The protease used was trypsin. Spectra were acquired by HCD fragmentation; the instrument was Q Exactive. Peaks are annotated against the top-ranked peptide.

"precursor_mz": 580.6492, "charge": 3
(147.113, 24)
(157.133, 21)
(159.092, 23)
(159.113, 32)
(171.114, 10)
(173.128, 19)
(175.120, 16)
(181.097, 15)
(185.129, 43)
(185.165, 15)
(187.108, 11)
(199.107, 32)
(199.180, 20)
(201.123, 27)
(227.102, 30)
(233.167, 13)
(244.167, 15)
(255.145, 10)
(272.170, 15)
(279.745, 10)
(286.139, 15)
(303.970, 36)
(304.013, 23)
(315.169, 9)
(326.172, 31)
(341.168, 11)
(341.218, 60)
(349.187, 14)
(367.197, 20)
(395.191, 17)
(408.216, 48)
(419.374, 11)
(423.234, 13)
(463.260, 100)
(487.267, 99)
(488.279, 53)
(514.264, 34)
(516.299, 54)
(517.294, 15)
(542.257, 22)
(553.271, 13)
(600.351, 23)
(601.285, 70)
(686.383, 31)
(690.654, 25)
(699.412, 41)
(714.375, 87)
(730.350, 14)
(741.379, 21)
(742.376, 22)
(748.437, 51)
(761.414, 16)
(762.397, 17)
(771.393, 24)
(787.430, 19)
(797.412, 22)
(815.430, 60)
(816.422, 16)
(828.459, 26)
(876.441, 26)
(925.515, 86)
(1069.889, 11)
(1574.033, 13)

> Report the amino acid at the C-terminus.
Lysine, i.e. K.

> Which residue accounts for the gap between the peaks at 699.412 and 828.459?
For a gap of 129.047, the match is glutamate (E), with residue mass 129.043.

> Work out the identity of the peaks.
m/z 147.113: y1
m/z 487.267: y4
m/z 600.351: y5
m/z 699.412: y6
m/z 828.459: y7
m/z 925.515: y8
m/z 463.260: y8^2
m/z 514.264: b4
m/z 601.285: b5
m/z 714.375: b6
m/z 815.430: b7
m/z 408.216: b7^2
m/z 797.412: b14^2
m/z 686.383: a6
m/z 787.430: a7
m/z 171.114: TP-CO internal
m/z 173.128: SI-CO internal
m/z 181.097: TP-H2O internal
m/z 199.107: TP internal
m/z 201.123: SI internal
m/z 227.102: PE internal
m/z 326.172: PEV internal
m/z 159.092: immonium W

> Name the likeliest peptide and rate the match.
RELDSITPEVLPGWK
Confidence in the match: 0.99

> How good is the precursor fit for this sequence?
The calculated m/z is 580.6491, so the error is +0.2 ppm.